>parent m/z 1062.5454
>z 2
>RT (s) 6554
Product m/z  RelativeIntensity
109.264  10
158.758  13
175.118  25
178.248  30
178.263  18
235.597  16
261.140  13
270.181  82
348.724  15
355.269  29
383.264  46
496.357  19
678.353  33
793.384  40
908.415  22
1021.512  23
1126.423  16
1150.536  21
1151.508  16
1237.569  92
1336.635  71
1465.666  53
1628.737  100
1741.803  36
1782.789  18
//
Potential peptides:
1. LGVLIYEVSELDDQFIDR, very strong, 99%
PTMs: none
Monoisotopic mass: 2123.0787 Da
Precursor mass error: -1.1 ppm
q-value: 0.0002
Residues the ladder does not order: L1-V3, E10-L11, Q14-D17
Peak labels:
175.118	y1
270.181	b3
355.269	a4
383.264	b4
678.353	y5
793.384	y6
908.415	y7
1150.536	y9
1237.569	y10
1336.635	y11
1465.666	y12
1628.737	y13
1741.803	y14

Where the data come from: Protease: trypsin. Fragmentation mode: HCD.